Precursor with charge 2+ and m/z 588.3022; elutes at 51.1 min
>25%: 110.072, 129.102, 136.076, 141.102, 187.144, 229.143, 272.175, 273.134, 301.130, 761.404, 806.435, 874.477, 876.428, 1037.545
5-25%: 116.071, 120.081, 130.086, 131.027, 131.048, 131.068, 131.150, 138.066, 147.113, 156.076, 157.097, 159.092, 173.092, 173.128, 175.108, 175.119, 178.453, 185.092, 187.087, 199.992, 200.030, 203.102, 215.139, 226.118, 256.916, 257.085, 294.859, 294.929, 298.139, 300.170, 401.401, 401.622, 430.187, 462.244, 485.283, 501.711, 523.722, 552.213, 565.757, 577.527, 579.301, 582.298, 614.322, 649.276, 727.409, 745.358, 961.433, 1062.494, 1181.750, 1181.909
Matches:
- LWDGK[+114.0429]TWR | 90%
PTMs: a diglycine remnant of ubiquitin on K5
Calculated monoisotopic mass: 1174.5883 Da
Intensity explained: 16%
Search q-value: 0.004
Observed mass: 1174.590 Da
Residues whose order the peaks leave open: L1-W2, G4-K5, T6-W7
Fragment assignments:
159.09: imm(W)
175.12: y1
272.18: a2
300.17: b2
462.24: y3
579.30: parent-H2O²⁺
761.40: y5
876.43: y6

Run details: The sample was prepared from Phaffia rhodozyma. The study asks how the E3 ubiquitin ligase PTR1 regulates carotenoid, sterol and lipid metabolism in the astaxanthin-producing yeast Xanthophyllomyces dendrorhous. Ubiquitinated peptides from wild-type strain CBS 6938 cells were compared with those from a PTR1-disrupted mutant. The sample was digested using trypsin. Fragmentation: HCD; instrument: Q Exactive HF-X.